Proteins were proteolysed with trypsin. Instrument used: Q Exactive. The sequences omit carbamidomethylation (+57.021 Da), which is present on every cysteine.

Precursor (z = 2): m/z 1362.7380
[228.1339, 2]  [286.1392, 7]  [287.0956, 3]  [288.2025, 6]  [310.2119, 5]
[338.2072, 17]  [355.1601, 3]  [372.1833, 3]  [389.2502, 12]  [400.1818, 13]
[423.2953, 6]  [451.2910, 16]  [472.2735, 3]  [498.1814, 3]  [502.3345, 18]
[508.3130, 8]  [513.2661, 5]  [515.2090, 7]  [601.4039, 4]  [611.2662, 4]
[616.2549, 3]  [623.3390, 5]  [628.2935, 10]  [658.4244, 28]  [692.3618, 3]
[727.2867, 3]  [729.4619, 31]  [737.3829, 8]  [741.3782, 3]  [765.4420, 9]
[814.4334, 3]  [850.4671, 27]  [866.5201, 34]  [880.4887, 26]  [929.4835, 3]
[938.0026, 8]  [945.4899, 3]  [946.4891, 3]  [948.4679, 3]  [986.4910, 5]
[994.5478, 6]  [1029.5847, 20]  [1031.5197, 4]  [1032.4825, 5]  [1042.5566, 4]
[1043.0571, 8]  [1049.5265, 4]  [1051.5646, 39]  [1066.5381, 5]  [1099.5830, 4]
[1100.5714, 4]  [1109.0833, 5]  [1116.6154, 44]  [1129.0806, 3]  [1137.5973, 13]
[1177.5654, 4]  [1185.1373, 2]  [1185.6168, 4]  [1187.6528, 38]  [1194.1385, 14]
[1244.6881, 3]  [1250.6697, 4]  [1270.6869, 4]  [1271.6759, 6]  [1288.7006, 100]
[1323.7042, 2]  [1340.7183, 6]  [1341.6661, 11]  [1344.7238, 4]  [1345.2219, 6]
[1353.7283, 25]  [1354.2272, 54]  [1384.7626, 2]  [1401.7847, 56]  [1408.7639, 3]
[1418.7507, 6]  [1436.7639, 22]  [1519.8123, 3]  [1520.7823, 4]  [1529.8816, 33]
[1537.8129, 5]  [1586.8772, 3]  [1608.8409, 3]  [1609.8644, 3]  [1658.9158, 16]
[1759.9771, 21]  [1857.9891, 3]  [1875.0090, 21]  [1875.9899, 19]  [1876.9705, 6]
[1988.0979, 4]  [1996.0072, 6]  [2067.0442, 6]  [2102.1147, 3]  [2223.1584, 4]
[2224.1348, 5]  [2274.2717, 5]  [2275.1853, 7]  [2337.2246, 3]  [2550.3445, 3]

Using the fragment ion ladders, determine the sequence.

The uncharged mass of the precursor at m/z 1362.7380 (2+) is 2723.461 Da.

Start at 19.018 (water plus a proton) and follow the y series from the C-terminus:
y2 288.2025: +269.1847 = maybe L/I + R; order not shown
y3 389.2502: +101.0477 = T
y4 502.3345: +113.0843 = L/I
y5 601.4039: +99.0694 = V
y6 658.4244: +57.0205 = G
y7 729.4619: +71.0375 = A
y8 866.5201: +137.0582 = H
y9 1029.5847: +163.0646 = Y
y10 1116.6154: +87.0307 = S
y11 1187.6528: +71.0374 = A
y12 1288.7006: +101.0478 = T
y13 1401.7847: +113.0841 = L/I
y14 1529.8816: +128.0969 = K
y15 1658.9158: +129.0342 = E
y16 1759.9771: +101.0613 = T
y17 1875.0090: +115.0319 = D
y18 1988.0979: +113.0889 = L/I
Last y -> MH+ (whole peptide): 736.37 = a gap that this step does not resolve

b series (read from the N-terminus; start 1.007, a proton):
b? 338.2072: +337.1999 = a gap that this step does not resolve
b? 451.2910: +113.0838 = L/I
b? 508.3130: +57.0220 = G
b? 623.3390: +115.0260 = D
b? 737.3829: +114.0439 = N
b? 850.4671: +113.0842 = L/I
b? 1066.5381: +216.0710 = maybe D + T, or E + S; order not shown
b? 1436.7639: +370.2258 = a gap that this step does not resolve
b? 1537.8129: +101.0490 = T
b? 1608.8409: +71.0280 = A
b? 1996.0072: +387.1663 = a gap that this step does not resolve
b? 2067.0442: +71.0370 = A
b? 2550.3445: +483.3003 = a gap that this step does not resolve
The gap from the last b ion to the whole peptide (MH+, less water) is 156.11, which corresponds to R

Given the precursor mass, the b ion at 2550.3445 and the y ion at 288.2025 break bonds that are 113.07 apart: L/I

The steps fix <gap 337.1999>LGDNLDTEKLTASYHAGVLTLR, where a mass stands for residues that they leave open. L = Leu or Ile.

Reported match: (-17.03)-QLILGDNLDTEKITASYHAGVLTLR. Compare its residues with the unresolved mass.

337.1999 = (-17.03)-QLI (calculated 337.200)
Its calculated mass is 2723.449 Da, and the precursor gives 2723.461.

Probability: 0.99
Peaks accounted for:
  288.20 y2
  389.25 y3
  502.33 y4
  601.40 y5
  658.42 y6
  729.46 y7
  866.52 y8
  1029.58 y9
  1116.62 y10
  1187.65 y11
  1288.70 y12
  1401.78 y13
  1529.88 y14
  765.44 y14^2+
  1658.92 y15
  1759.98 y16
  880.49 y16^2+
  1875.01 y17
  938.00 y17^2+
  1988.10 y18
  994.55 y18^2+
  2102.11 y19
  1051.56 y19^2+
  1109.08 y20^2+
  1137.60 y21^2+
  1194.14 y22^2+
  1250.67 y23^2+
  338.21 b3
  451.29 b4
  508.31 b5
  623.34 b6
  737.38 b7
  850.47 b8
  1066.54 b10
  1436.76 b13
  1537.81 b14
  1608.84 b15
  1996.01 b18
  2067.04 b19
  2550.34 b24
  1099.58 y10-NH3
  1270.69 y12-H2O
  1271.68 y12-NH3
  1384.76 y13-NH3
  929.48 y17-NH3^2+
  1042.56 y19-H2O^2+
  1043.06 y19-NH3^2+
  1100.57 y20-NH3^2+
  1129.08 y21-NH3^2+
  1185.14 y22-H2O^2+
  1185.62 y22-NH3^2+
  948.47 b9-NH3
  1177.57 b11-H2O
  1418.75 b13-H2O
  1519.81 b14-H2O
  1520.78 b14-NH3
  310.21 a3
  423.30 a4
  1408.76 a13
  1353.73 prec-H2O^2+
  1354.23 prec-NH3^2+
  228.13 internal NL
  286.14 internal LGD
  400.18 internal LGDN
  472.27 internal TEKI